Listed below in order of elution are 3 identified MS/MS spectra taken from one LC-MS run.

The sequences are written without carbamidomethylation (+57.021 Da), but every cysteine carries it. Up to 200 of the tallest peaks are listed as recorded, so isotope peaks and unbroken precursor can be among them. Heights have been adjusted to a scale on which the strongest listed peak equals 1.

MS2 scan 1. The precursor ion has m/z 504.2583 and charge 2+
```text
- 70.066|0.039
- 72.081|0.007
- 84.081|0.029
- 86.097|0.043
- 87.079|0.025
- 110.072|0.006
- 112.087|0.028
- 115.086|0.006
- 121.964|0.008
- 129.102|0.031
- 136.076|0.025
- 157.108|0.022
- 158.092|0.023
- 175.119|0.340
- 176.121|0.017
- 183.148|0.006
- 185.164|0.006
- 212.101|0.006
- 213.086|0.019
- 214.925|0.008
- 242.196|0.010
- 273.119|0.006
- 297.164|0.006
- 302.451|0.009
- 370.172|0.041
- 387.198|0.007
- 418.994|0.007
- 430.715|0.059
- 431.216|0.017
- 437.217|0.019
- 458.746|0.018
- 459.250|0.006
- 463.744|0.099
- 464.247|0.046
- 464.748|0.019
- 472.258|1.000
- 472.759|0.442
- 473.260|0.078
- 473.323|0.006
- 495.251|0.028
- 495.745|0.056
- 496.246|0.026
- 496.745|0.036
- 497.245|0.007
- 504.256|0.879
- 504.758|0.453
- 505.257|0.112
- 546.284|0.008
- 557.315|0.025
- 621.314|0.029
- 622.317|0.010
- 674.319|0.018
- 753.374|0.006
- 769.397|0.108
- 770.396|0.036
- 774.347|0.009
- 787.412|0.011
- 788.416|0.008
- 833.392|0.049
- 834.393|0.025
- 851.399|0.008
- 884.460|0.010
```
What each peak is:
175.119 → y(1)
387.198 → y(3)
851.399 → y(7)
621.314 → b(5)
833.392 → b(7)
157.108 → y(1)-H2O
158.092 → y(1)-NH3
273.119 → y(2)-NH3
370.172 → y(3)-NH3
787.412 → y(7)-CH4SO
557.315 → b(5)-CH4SO
769.397 → b(7)-CH4SO
242.196 → a(2)
472.258 → p-CH4SO++
495.251 → p-H2O++
495.745 → p-NH3++
504.256 → p++
70.066 → P immonium
86.097 → L/I immonium
112.087 → R-NH3 immonium
176.121 → y(1) isotope
472.759 → p-CH4SO++ isotope
473.260 → p-CH4SO++ 2nd isotope
496.246 → p-NH3++ isotope
504.758 → p++ isotope
505.257 → p++ 2nd isotope
622.317 → b(5) isotope
770.396 → b(7)-CH4SO isotope
788.416 → y(7)-CH4SO isotope
834.393 → b(7) isotope
Match: RLM[Oxidation]GFPDR - 90%
Modifications: oxidation on M3 | Chemical formula: C43H70N14O12S | Matched intensity: 87% | Measured neutral mass: 1006.502 Da

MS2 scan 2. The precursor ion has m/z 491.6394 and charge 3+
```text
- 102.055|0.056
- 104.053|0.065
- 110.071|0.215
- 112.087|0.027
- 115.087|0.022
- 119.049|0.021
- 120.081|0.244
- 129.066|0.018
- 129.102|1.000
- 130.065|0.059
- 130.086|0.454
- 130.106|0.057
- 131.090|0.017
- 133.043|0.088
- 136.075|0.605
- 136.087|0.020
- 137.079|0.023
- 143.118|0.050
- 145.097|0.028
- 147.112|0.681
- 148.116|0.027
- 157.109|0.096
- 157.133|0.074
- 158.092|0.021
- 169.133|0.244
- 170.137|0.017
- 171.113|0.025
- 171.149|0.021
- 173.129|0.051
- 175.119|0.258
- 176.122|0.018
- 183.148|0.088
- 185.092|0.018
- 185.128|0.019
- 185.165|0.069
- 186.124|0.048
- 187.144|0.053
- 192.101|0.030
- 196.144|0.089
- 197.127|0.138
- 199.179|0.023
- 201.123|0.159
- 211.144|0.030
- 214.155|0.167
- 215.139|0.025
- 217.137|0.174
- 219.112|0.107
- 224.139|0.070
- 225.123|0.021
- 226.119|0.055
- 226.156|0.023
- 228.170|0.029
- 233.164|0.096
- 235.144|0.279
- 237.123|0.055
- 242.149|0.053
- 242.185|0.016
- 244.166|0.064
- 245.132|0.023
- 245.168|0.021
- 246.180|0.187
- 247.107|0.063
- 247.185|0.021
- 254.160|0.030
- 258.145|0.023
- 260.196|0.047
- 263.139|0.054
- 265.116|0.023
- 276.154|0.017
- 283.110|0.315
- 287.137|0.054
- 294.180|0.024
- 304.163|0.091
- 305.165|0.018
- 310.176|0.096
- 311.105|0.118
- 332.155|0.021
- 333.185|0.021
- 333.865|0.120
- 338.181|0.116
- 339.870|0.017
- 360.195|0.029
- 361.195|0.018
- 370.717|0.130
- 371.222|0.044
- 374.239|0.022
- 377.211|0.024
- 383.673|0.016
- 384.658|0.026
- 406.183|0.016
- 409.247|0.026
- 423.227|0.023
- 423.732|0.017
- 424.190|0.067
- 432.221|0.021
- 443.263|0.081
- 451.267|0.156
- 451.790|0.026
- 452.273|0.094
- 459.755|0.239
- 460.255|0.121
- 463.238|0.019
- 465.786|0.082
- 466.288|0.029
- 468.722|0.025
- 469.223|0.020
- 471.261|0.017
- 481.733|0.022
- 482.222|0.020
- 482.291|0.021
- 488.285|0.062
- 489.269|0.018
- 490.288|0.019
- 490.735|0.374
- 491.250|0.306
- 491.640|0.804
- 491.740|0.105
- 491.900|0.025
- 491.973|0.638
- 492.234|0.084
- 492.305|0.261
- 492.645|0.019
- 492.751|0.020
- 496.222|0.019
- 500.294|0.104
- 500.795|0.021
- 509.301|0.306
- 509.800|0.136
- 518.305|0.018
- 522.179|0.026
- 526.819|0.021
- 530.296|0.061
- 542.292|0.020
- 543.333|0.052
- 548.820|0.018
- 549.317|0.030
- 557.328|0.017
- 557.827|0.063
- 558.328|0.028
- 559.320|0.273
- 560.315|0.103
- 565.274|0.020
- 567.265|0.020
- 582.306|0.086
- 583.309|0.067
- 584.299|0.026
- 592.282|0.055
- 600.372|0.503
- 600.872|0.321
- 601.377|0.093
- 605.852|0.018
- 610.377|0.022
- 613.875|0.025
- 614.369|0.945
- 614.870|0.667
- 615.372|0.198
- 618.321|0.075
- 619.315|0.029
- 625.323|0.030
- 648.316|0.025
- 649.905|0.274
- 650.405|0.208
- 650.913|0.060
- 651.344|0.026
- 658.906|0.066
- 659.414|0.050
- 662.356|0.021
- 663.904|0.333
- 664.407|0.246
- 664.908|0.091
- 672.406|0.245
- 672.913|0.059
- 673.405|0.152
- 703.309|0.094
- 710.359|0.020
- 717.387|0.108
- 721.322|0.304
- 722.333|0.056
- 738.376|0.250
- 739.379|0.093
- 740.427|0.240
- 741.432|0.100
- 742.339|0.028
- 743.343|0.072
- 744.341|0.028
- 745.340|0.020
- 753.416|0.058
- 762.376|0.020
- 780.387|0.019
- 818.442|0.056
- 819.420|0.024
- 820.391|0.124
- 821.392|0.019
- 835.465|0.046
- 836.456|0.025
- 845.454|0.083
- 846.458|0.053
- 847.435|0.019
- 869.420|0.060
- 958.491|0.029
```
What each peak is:
147.112 → y(1)
246.180 → y(2)
610.377 → y(11)++
658.906 → y(12)++
254.160 → b(2)
409.247 → b(7)++
465.786 → b(8)++
509.301 → b(9)++
557.827 → b(10)++
614.369 → b(11)++
663.904 → b(12)++
129.102 → y(1)-H2O
130.086 → y(1)-NH3
228.170 → y(2)-H2O
649.905 → y(12)-H2O++
500.294 → b(9)-H2O++
548.820 → b(10)-H2O++
549.317 → b(10)-NH3++
605.852 → b(11)-NH3++
491.640 → p+++
112.087 → R-NH3 immonium
130.106 → y(1)-H2O isotope
131.090 → y(1)-NH3 isotope
148.116 → y(1) isotope
247.185 → y(2) isotope
466.288 → b(8)++ isotope
491.973 → p+++ isotope
492.305 → p+++ 2nd isotope
500.795 → b(9)-H2O++ isotope
509.800 → b(9)++ isotope
558.328 → b(10)++ isotope
614.870 → b(11)++ isotope
615.372 → b(11)++ 2nd isotope
650.405 → y(12)-H2O++ isotope
650.913 → y(12)-H2O++ 2nd isotope
664.407 → b(12)++ isotope
664.908 → b(12)++ 2nd isotope
Match: RPPRPVNISPLVK - 99%
Modifications: none | Chemical formula: C67H117N21O16 | Matched intensity: 40% | Measured neutral mass: 1471.896 Da
Another precursor seems to contribute: GKYM[Oxidation]ACCMLYR (3+, m/z 490.21): y(1) 175.119, b(2) 186.124, y(2) 338.181, y(3) 451.267, b(4) 496.222, y(4) 582.306, y(5) 742.339

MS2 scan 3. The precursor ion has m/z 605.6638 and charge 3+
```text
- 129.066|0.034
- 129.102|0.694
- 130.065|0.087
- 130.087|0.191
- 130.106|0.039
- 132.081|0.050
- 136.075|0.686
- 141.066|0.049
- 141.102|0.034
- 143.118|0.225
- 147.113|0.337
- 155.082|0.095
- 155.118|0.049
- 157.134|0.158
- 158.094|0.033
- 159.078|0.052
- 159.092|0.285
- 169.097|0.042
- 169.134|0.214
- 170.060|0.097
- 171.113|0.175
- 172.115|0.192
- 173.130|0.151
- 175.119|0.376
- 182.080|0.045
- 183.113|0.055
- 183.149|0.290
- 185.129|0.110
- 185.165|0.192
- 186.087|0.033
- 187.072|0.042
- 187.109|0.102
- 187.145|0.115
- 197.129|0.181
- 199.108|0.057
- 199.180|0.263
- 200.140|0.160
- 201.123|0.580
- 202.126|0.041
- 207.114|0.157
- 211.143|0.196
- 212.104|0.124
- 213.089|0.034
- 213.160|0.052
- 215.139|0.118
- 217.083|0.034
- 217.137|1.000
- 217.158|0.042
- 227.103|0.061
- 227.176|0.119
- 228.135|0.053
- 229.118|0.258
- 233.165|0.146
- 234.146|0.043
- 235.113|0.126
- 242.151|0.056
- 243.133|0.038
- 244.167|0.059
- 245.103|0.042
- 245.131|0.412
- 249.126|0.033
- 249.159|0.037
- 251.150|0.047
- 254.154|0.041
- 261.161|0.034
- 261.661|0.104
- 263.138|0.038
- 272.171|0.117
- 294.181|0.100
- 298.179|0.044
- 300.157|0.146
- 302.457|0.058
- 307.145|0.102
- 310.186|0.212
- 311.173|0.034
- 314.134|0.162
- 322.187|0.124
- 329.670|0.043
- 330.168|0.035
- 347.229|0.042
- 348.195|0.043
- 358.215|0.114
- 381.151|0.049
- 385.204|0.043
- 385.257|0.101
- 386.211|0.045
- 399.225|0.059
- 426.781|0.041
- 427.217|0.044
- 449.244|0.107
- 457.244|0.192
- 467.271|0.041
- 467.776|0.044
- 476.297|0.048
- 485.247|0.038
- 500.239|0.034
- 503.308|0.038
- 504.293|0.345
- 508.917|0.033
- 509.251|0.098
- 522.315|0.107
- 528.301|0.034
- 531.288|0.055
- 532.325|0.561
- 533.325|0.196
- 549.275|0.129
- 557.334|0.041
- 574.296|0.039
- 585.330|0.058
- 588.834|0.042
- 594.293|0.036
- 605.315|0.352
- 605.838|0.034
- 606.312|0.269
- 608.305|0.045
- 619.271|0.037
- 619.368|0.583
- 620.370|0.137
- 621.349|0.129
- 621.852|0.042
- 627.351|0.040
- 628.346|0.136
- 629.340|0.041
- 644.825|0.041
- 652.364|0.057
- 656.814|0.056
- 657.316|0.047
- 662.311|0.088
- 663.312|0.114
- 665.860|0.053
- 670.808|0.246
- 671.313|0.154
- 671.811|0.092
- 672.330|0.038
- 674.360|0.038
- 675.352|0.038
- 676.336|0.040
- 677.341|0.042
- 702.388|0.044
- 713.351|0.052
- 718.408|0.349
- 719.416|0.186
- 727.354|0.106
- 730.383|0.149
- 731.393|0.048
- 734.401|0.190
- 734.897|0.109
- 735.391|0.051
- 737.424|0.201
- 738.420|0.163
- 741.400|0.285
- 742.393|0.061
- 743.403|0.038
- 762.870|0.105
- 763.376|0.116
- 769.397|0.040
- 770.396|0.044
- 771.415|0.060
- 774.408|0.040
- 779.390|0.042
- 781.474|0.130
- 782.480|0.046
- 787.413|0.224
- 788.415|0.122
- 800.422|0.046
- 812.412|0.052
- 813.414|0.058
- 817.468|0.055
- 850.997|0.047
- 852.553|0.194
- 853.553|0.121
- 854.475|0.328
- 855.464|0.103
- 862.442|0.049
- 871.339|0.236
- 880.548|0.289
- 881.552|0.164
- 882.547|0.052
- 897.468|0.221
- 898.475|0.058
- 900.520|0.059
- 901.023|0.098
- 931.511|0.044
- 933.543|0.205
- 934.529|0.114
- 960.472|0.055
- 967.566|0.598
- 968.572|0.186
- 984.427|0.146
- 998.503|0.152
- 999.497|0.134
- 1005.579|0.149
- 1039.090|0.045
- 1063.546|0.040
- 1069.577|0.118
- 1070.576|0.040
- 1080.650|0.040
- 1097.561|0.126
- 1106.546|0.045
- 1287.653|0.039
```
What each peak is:
175.119 → y(1)
322.187 → y(2)
532.325 → y(4)
718.408 → y(5)
817.468 → y(6)
931.511 → y(7)
504.293 → b(4)
730.383 → b(6)
787.413 → b(7)
998.503 → b(9)
1097.561 → b(10)
158.094 → y(1)-NH3
713.351 → b(6)-NH3
769.397 → b(7)-H2O
770.396 → b(7)-NH3
385.204 → b(7)-H2O++
812.412 → b(14)-NH3++
476.297 → a(4)
702.388 → a(6)
1069.577 → a(10)
159.092 → W immonium
533.325 → y(4) isotope
719.416 → y(5) isotope
731.393 → b(6) isotope
788.415 → b(7) isotope
999.497 → b(9) isotope
1070.576 → a(10) isotope
Match: RSFLPEGPNVWPIFR - 90%
Modifications: none | Chemical formula: C87H127N23O20 | Matched intensity: 16% | Measured neutral mass: 1813.970 Da
Another precursor seems to contribute: MLLLNAVYFK (2+, m/z 606.35): y(1) 147.113, b(2) 245.131, y(2) 294.181, b(3) 358.215, y(3) 457.244, y(5) 627.351, y(7) 854.475, y(8) 967.566, y(9) 1080.650

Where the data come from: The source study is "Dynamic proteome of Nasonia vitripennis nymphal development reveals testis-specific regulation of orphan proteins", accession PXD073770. The sample derives from Nasonia vitripennis. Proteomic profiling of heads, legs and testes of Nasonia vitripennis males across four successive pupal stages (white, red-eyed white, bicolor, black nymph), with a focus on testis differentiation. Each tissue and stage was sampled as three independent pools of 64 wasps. Cleaved with trypsin. The mass spectrometer was Q Exactive HF.